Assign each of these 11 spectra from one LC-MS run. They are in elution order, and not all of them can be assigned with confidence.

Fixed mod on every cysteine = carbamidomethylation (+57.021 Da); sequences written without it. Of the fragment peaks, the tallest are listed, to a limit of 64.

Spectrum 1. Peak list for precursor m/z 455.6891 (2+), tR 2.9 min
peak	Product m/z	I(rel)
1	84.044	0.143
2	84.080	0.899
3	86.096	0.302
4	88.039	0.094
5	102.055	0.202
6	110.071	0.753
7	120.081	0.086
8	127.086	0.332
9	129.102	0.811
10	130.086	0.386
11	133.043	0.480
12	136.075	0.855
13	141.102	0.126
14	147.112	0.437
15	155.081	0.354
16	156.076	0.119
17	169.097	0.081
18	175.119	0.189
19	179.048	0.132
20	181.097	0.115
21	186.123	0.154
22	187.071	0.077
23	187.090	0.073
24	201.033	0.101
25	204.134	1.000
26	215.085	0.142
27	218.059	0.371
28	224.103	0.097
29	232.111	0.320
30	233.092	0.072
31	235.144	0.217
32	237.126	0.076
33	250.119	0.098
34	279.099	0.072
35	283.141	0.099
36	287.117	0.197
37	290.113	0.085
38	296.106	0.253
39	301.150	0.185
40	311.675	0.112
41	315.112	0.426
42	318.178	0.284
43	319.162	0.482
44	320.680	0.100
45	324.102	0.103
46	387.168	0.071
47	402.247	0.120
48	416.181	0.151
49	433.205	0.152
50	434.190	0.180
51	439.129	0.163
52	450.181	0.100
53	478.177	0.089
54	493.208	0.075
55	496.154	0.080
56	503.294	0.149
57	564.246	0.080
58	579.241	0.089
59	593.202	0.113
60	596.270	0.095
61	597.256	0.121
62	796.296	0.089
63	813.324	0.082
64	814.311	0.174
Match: PGCYDNGK (near certain)
Peaks accounted for: 84.080 imm(K-NH3); 88.039 imm(D); 127.086 a2; 129.102 y1-H2O; 130.086 y1-NH3; 133.043 imm(C(cam)); 136.075 imm(Y); 147.112 y1; 155.081 b2; 186.123 y2-H2O; 204.134 y2; 287.117 a3; 301.150 y3-NH3; 315.112 b3; 318.178 y3; 416.181 y4-NH3; 433.205 y4; 439.129 int(CYD); 450.181 a4; 478.177 b4; 496.154 int(GCYD); 579.241 y5-NH3; 593.202 b5; 596.270 y5; 796.296 y7-NH3; 813.324 y7

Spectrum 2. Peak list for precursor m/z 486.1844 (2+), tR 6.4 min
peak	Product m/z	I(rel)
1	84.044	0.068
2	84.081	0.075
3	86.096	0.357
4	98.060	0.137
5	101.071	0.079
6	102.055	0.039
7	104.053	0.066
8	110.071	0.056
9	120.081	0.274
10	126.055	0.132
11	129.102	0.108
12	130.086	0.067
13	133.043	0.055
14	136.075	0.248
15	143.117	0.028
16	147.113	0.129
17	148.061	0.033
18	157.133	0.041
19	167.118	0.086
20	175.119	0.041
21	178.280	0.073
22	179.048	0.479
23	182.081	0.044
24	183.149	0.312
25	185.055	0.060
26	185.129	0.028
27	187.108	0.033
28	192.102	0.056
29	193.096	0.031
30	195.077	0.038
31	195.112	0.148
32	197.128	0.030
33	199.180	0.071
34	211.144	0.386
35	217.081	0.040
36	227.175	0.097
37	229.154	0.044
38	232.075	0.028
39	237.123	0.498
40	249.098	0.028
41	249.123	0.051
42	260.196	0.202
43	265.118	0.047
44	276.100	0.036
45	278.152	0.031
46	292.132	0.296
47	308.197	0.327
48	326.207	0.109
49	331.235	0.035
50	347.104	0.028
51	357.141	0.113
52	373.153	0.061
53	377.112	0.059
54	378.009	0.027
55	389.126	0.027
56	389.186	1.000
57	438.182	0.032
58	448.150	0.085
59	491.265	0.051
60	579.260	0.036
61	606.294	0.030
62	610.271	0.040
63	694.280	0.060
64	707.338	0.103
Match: DDMATCMK (likely)
Peaks accounted for: 84.081 imm(K-NH3); 104.053 imm(M); 129.102 y1-H2O; 130.086 y1-NH3; 133.043 imm(C(cam)); 147.113 y1; 278.152 y2; 438.182 y3; 610.271 y5

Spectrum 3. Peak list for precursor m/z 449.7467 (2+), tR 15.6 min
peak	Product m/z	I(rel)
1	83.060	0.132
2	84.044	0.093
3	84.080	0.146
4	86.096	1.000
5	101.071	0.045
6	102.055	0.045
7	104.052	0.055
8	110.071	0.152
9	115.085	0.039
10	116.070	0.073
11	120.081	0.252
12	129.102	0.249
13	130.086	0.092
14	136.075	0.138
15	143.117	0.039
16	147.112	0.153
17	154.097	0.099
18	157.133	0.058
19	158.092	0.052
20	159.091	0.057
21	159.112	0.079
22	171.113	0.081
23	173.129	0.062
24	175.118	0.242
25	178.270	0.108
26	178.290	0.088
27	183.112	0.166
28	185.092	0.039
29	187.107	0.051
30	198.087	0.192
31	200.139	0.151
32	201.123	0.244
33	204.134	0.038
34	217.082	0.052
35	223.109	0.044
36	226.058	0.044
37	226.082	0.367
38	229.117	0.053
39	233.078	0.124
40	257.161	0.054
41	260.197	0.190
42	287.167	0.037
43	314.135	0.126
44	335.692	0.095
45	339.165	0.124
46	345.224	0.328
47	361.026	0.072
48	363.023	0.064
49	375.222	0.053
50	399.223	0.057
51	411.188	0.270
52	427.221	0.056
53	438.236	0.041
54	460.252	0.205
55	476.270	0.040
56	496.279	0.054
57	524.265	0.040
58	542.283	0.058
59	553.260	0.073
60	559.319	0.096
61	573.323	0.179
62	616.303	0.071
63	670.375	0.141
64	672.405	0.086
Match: LDPPTDLK (near certain)
Peaks accounted for: 84.080 imm(K-NH3); 86.096 imm(L/I); 129.102 y1-H2O; 130.086 y1-NH3; 147.112 y1; 201.123 a2; 229.117 b2; 260.197 y2; 287.167 y5 2+; 314.135 int(PTD); 335.692 y6 2+; 375.222 y3; 411.188 int(DPPT); 476.270 y4; 496.279 a5; 524.265 b5; 573.323 y5; 670.375 y6

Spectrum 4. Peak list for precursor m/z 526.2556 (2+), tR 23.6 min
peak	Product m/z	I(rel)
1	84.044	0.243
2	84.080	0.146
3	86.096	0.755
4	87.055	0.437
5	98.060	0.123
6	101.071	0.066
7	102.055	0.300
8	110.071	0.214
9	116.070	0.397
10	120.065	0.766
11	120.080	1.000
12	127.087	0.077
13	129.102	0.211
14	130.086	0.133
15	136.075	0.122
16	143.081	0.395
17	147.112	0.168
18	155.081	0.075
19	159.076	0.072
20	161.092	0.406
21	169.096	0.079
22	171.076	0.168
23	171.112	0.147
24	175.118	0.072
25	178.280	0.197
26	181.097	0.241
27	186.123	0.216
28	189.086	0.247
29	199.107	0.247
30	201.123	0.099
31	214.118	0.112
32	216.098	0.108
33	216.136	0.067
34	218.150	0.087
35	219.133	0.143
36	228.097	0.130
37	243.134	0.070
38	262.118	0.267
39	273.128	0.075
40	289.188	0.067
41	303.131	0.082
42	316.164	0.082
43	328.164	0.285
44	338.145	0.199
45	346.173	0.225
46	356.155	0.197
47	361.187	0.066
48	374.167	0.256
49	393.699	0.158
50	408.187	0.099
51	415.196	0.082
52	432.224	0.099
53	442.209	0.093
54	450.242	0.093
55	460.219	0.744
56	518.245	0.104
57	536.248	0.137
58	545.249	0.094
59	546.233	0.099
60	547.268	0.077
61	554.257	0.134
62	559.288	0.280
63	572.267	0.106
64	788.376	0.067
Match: STGGAPTFNVT (near certain)
Peaks accounted for: 87.055 imm(N); 102.055 y1-H2O; 120.065 y1; 120.080 imm(F); 161.092 a2; 171.076 b2-H2O; 189.086 b2; 201.123 y2-H2O; 216.098 int(TGG); 219.133 y2; 228.097 b3-H2O; 303.131 b4; 346.173 a5; 356.155 b5-H2O; 361.187 int(FNV); 374.167 b5; 460.219 int(PTFN); 554.257 b7-H2O; 559.288 int(PTFNV); 572.267 b7

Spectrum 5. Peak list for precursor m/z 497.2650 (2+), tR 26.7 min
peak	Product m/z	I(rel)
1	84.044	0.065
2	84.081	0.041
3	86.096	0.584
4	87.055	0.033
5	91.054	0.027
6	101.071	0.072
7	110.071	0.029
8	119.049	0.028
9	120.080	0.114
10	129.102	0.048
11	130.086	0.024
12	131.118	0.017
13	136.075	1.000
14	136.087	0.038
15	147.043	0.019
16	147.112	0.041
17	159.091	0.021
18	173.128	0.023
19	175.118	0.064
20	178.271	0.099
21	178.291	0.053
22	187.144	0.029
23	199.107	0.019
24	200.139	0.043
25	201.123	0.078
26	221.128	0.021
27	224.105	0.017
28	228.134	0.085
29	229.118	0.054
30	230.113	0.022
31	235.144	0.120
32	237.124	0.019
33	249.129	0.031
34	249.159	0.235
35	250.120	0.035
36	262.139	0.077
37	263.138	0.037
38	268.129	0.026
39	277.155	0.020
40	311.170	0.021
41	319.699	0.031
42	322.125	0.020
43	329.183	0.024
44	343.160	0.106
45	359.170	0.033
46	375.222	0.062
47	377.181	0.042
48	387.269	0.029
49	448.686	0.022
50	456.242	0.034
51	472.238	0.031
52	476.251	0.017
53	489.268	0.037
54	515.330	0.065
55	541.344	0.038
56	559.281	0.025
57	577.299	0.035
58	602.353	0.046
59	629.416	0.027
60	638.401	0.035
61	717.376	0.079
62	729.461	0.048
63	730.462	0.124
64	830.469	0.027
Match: YLDLNLDK (near certain)
Peaks accounted for: 84.081 imm(K-NH3); 86.096 imm(L/I); 87.055 imm(N); 129.102 y1-H2O; 130.086 y1-NH3; 136.075 imm(Y); 147.112 y1; 200.139 int(LN-CO); 201.123 int(LD-CO); 228.134 int(LN); 229.118 int(LD); 249.159 a2; 262.139 y2; 277.155 b2; 343.160 int(DLN); 375.222 y3; 456.242 int(LDLN); 472.238 y4-NH3; 489.268 y4; 602.353 y5; 717.376 y6; 830.469 y7

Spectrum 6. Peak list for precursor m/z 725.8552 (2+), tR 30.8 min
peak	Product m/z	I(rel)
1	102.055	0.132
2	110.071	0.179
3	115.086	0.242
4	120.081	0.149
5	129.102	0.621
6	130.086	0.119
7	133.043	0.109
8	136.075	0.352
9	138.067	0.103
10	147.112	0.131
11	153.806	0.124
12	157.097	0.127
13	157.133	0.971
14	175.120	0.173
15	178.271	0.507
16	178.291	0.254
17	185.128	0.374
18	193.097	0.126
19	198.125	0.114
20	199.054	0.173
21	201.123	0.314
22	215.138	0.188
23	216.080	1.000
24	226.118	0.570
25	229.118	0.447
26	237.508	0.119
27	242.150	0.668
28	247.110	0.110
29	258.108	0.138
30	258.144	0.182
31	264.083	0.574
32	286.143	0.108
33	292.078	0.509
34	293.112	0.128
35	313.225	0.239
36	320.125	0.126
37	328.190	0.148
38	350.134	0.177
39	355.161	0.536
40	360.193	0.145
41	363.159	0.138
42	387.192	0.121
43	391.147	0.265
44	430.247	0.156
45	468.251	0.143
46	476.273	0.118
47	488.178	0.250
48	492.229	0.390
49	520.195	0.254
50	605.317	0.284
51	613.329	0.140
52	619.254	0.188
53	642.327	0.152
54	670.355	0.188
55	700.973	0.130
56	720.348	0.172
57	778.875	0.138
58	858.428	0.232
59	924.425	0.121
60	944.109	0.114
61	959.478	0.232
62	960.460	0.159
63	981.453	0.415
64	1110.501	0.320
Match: AIGVEGGFDLSEEK (near certain)
Peaks accounted for: 102.055 imm(E); 120.081 imm(F); 129.102 y1-H2O; 130.086 y1-NH3; 147.112 y1; 157.133 a2; 185.128 b2; 242.150 b3; 258.144 y2-H2O; 320.125 int(GFD); 387.192 y3-H2O; 492.229 y4; 605.317 y5; 720.348 y6; 924.425 y8; 959.478 b10; 981.453 y9; 1110.501 y10

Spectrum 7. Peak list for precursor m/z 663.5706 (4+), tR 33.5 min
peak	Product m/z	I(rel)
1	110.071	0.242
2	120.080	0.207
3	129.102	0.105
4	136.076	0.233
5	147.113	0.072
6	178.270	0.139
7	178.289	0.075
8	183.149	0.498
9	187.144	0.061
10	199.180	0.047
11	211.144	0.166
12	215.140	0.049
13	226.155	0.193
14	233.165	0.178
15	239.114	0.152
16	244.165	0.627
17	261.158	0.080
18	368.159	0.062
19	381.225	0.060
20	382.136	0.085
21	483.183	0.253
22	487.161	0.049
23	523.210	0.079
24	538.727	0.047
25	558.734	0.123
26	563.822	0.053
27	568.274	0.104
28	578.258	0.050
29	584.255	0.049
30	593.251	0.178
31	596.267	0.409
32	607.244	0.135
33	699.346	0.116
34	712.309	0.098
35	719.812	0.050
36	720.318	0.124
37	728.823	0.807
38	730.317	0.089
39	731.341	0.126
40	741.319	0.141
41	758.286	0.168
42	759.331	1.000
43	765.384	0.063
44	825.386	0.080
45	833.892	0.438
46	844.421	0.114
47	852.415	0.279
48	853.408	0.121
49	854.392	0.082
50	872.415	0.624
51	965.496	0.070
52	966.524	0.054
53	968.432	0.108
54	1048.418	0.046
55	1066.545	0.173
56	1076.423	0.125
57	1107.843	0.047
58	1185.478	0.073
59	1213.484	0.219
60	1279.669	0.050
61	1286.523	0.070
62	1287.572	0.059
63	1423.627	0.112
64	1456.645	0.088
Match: THEDLYIIPIPNCDRN[Deamidated]GNFHPK (likely); else THEDLYIIPIPNCDRNGN[Deamidated]FHPK (long shot); else THEDLYIIPIPN[Deamidated]CDRNGNFHPK (long shot)
Peaks accounted for, taking the likeliest candidate: 110.071 imm(H); 120.080 imm(F); 129.102 y1-H2O; 136.076 imm(Y); 147.113 y1; 183.149 int(IP-CO); 211.144 int(IP); 226.155 y2-H2O; 239.114 b2; 244.165 y2; 368.159 b3; 381.225 y3; 382.136 int(HED); 483.183 b4; 487.161 int(PNCD); 568.274 a5; 578.258 b5-H2O; 596.267 b5; 719.812 y12-H2O 2+; 728.823 y12 2+; 731.341 a6; 741.319 b6-H2O; 758.286 int(PNCDRN[Deamidated]); 759.331 b6; 825.386 y14-NH3 2+; 833.892 y14 2+; 844.421 a7; 872.415 b7; 1456.645 y12

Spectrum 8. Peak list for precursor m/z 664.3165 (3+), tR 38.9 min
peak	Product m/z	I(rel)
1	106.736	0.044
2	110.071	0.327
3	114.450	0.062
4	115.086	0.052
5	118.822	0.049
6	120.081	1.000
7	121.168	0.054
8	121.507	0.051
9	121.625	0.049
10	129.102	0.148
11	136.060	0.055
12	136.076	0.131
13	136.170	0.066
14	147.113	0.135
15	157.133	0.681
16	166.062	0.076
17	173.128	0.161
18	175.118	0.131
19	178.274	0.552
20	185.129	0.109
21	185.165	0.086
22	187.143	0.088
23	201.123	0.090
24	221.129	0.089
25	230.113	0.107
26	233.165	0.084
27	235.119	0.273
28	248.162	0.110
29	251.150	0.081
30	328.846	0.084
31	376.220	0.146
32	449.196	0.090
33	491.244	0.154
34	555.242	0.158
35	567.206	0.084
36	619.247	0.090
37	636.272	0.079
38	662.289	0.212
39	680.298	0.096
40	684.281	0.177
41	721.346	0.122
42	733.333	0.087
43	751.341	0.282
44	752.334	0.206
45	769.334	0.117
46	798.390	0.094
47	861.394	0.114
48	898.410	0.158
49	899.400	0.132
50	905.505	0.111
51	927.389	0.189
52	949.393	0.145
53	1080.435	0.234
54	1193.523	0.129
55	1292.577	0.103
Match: AIQDGTIVLMGTYDDGATK and a sodium ion in place of a proton (+21.982 Da), position not fixed by the fragments (very likely)
Peaks accounted for: 129.102 y1-H2O; 136.076 imm(Y); 147.113 y1; 157.133 a2; 185.129 b2; 230.113 int(GAT); 248.162 y2; 376.220 y4; 491.244 y5; 949.393 y9; 1080.435 y10; 1193.523 y11; 1292.577 y12

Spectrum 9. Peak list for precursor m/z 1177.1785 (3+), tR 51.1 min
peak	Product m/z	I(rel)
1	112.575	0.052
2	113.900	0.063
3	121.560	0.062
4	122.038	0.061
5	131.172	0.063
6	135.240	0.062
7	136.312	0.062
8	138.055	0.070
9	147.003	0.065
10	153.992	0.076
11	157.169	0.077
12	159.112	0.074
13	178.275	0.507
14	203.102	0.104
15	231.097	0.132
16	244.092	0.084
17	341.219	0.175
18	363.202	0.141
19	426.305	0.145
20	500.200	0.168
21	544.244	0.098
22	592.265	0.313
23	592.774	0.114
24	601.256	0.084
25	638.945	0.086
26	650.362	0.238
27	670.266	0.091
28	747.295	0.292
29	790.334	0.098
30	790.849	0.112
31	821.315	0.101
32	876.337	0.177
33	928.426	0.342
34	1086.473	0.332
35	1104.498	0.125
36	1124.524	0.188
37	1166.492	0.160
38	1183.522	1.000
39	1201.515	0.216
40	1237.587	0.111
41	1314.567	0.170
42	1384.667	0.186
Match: no reliable match

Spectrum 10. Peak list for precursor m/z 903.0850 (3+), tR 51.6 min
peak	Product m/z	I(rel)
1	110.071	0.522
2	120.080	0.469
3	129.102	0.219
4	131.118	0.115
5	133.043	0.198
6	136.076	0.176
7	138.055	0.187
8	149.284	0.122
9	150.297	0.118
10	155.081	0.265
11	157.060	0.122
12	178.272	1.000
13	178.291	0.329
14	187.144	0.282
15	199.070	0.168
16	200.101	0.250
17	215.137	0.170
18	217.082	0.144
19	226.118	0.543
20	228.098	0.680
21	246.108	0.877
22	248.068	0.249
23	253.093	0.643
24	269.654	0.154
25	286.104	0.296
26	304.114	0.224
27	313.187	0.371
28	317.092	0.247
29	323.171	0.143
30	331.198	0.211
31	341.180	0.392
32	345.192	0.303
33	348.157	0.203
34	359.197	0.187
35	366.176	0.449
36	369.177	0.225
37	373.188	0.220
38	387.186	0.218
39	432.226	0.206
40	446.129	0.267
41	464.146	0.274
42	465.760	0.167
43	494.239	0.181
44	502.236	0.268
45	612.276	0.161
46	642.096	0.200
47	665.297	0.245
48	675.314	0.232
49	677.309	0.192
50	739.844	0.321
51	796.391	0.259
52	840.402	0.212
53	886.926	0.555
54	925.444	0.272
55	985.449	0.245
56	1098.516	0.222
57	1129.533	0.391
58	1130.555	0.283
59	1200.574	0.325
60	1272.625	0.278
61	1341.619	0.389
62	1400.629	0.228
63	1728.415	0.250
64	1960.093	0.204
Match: SGTICSSELPGAFEAAGFHLNEHLY (very likely)
Peaks accounted for: 110.071 imm(H); 120.080 imm(F); 133.043 imm(C(cam)); 136.076 imm(Y); 200.101 int(AAG); 226.118 int(PGA); 228.098 b3-H2O; 246.108 b3; 286.104 int(SSE-H2O); 304.114 int(SSE); 331.198 a4; 341.180 b4-H2O; 348.157 int(AFE); 359.197 b4; 373.188 int(PGAF); 432.226 y3; 464.146 int(CSSE); 494.239 int(HLNE); 675.314 y5; 886.926 y16 2+; 925.444 y7; 1129.533 y9; 1200.574 y10

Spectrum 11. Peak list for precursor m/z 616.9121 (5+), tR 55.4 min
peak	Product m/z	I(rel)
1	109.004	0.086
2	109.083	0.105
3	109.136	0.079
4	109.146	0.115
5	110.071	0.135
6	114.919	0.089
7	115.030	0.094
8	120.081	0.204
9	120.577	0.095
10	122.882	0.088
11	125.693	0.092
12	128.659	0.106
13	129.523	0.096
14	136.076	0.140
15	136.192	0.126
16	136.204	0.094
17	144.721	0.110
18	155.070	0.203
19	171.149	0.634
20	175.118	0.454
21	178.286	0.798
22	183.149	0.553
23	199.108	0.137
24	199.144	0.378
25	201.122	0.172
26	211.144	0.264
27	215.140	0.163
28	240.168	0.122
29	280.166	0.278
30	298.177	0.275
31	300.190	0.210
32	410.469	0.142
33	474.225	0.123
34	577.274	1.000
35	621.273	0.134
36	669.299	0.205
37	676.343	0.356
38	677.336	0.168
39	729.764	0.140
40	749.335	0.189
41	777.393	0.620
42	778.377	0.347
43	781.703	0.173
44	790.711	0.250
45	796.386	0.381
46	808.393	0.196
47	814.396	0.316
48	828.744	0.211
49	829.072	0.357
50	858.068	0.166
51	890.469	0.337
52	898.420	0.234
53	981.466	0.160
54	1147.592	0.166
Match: VVTPLSPPTNLHLEANPDTGVLTVSWER, carrying a calcium ion in place of two protons (+37.947 Da) at an undetermined site (toss-up)
Peaks accounted for: 110.071 imm(H); 171.149 a2; 175.118 y1; 199.144 b2; 280.166 int(VTP-H2O); 298.177 int(VTP); 300.190 b3; 577.274 y4; 676.343 y5; 777.393 y6; 796.386 y21 3+; 828.744 y22 3+; 829.072 y22 3+ iso1; 890.469 y7; 981.466 y17 2+; 1147.592 y10

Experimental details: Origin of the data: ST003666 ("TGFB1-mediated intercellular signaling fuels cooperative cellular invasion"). The biological source of the sample is Homo sapiens. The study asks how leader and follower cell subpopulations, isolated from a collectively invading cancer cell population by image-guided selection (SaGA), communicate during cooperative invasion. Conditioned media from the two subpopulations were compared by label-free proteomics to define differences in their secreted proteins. The sample: material: conditioned medium; strain: leader subpopulation. Protein digestion was performed with trypsin. Fragment spectra were generated by HCD and measured on Thermo Orbitrap Fusion Lumos Tribrid.